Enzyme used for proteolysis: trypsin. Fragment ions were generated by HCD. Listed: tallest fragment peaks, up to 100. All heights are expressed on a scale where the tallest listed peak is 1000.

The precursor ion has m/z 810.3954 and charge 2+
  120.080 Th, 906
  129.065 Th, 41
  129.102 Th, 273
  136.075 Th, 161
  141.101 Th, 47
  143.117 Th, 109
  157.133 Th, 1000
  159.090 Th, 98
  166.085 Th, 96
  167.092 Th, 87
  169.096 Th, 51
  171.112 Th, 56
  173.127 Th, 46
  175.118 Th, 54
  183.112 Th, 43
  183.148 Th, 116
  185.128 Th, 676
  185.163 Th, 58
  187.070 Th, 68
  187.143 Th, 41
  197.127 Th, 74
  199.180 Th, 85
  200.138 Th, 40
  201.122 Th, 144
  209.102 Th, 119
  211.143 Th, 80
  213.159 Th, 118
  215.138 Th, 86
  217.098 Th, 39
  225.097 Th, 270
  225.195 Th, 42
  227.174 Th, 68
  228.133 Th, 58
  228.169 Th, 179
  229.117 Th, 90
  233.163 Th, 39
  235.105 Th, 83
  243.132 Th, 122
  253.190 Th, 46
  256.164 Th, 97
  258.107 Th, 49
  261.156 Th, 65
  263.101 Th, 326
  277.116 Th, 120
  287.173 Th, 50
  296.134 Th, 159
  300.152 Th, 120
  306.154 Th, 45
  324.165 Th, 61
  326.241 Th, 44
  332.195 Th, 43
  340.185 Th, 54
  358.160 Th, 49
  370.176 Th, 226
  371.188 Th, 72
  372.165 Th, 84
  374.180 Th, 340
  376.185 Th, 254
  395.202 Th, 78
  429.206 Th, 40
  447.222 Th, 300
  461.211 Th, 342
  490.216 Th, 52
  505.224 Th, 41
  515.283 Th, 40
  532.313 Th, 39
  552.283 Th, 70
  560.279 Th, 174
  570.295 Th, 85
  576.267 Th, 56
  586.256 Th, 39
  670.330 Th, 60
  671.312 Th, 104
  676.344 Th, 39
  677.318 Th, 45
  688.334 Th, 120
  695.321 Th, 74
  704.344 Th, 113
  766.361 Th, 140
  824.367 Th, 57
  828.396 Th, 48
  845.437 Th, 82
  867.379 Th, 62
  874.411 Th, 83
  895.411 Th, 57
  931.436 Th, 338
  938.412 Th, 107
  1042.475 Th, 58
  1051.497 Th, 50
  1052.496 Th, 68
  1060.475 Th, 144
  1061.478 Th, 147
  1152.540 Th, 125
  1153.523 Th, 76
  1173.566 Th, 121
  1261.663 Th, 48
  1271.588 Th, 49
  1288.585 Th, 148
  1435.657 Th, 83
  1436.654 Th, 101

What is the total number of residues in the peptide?
The peptide has 14 residues.

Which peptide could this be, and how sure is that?
AIFDLEGWQVSHAF
Est. probability: 99%

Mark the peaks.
{"166.085": "y1", "374.180": "y3", "461.211": "y4", "560.279": "y5", "688.334": "y6", "874.411": "y7", "931.436": "y8", "1060.475": "y9", "1173.566": "y10", "1288.585": "y11", "1435.657": "y12", "185.128": "b2", "332.195": "b3", "447.222": "b4", "670.330": "y6-H2O", "671.312": "y6-NH3", "1042.475": "y9-H2O", "766.361": "y13-NH3++", "429.206": "b4-H2O", "157.133": "a2", "187.070": "int EG", "200.138": "int QV-CO", "201.122": "int DL-CO", "209.102": "int HA", "215.138": "int LE-CO", "225.097": "int SH", "228.133": "int QV", "229.117": "int DL", "233.163": "int IF-CO", "235.105": "int FD-CO", "243.132": "int LE", "261.156": "int IF", "263.101": "int FD", "296.134": "int SHA", "300.152": "int LEG", "306.154": "int VSH-H2O", "324.165": "int VSH", "358.160": "int DLE", "372.165": "int GWQ", "376.185": "int IFD", "395.202": "int VSHA", "505.224": "int FDLE", "120.080": "immonium F", "159.090": "immonium W", "1061.478": "y9 isotope", "1436.654": "y12 isotope"}

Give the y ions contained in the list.
y1, y3, y4, y5, y6, y7, y8, y9, y10, y11 and y12.